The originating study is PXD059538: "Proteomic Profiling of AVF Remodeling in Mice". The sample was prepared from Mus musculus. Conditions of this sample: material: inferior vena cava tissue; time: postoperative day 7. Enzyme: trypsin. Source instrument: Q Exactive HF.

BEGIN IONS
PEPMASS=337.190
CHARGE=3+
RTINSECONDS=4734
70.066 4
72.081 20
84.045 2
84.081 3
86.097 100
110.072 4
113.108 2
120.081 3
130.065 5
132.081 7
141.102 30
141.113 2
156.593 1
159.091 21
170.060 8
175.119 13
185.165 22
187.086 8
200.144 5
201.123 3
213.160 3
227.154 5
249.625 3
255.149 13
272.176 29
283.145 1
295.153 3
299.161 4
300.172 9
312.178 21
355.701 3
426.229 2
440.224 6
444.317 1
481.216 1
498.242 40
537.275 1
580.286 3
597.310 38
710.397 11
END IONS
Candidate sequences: {"LWLVGEHR": "good, 95%"}
PTMs: none
Formula: C47H72N14O11
Theoretical neutral mass: 1008.5505 Da
Explained intensity: 78%
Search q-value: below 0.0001
From protein: Polyunsaturated fatty acid lipoxygenase ALOX12 (Alox12, P39655)
Location: 24-31
Protein's organism: Mus musculus
Fragment ions:
175.119 y1+
312.178 y2+
156.593 y2++
498.242 y4+
249.625 y4++
597.310 y5+
299.161 y5++
710.397 y6+
355.701 y6++
300.172 b2+
295.153 y2-NH3+
481.216 y4-NH3+
580.286 y5-NH3+
440.224 y7-NH3++
272.176 a2+
185.165 LV-CO internal
213.160 LV internal
72.081 immonium V
84.045 immonium E-H2O
86.097 immonium L/I
110.072 immonium H
159.091 immonium W